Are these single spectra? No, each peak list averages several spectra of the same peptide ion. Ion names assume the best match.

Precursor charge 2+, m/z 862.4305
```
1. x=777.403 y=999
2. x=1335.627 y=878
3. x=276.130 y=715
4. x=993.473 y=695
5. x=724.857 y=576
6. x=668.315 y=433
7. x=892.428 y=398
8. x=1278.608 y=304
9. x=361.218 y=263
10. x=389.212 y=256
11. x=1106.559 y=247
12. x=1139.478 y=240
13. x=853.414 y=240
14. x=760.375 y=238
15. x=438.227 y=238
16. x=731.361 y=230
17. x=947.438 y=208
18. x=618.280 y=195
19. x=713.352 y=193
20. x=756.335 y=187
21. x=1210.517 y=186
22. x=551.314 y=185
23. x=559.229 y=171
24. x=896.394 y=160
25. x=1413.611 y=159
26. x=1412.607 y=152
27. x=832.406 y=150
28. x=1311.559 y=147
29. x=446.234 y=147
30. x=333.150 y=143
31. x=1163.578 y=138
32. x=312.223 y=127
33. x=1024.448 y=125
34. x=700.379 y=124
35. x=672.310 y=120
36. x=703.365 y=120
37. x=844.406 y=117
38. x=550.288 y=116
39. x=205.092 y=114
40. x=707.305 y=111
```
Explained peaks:
* 438.227 = y3
* 551.314 = y4
* 777.403 = y6
* 892.428 = y7
* 993.473 = y8
* 1106.559 = y9
* 1163.578 = y10
* 1278.608 = y11
* 1335.627 = y12
* 668.315 = y12(2+)
* 724.857 = y13(2+)
* 760.375 = y14(2+)
* 205.092 = b2
* 276.130 = b3
* 389.212 = b4
* 446.234 = b5
* 618.280 = b7
* 731.361 = b8
* 832.406 = b9
* 947.438 = b10
* 713.352 = b8-H2O
* 361.218 = a4
* 703.365 = a8
* 853.414 = p-H2O(2+)
Call: GFAIGN(deam)GLTDPEIQYK (99%)
Mods: deamidation on N6
Molecular formula: C78H118N18O26
Calculated mass: 1722.8465 Da
Cleavages seen: 11 of 15
Order not shown by the fragments: G1-F2, P11-E12, Q14-K16

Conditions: The origin of the sample is Zea mays. Peptides were fragmented with CID.